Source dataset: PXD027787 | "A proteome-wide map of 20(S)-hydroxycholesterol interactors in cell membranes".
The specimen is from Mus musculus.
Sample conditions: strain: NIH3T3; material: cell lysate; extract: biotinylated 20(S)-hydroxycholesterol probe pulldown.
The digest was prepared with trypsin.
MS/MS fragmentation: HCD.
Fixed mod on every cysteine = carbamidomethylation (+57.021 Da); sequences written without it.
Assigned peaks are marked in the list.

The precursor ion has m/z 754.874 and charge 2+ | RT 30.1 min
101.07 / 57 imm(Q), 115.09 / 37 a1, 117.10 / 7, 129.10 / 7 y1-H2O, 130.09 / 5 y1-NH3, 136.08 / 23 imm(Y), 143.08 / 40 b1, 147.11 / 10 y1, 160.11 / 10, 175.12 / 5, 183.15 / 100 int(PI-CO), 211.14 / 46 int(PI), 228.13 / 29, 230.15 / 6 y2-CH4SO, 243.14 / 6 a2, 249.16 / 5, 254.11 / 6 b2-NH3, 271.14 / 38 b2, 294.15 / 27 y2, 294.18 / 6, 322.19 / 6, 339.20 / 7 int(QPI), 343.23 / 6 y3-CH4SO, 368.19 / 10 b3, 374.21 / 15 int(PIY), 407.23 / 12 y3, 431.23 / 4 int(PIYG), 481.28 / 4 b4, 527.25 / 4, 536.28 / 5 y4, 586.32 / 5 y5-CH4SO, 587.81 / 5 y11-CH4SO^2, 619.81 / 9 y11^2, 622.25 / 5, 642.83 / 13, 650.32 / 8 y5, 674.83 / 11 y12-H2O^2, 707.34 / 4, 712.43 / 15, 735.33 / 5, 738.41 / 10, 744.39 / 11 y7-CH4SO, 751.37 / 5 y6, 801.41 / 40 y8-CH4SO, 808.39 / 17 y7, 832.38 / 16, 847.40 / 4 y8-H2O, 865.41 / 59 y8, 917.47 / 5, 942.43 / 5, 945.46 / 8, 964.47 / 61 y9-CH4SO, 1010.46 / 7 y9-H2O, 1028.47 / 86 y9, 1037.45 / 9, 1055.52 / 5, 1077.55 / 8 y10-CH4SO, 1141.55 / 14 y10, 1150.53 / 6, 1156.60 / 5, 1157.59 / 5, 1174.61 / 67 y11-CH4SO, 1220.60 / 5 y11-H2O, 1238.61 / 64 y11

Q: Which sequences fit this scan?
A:
1) (+43.01)-VQPIYGGTNEIM(+15.99)K (85%)

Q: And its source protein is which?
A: Long-chain specific acyl-CoA dehydrogenase, mitochondrial (Acadl, P51174), residues 407 to 419.

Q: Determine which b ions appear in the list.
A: b1, b2, b3 and b4.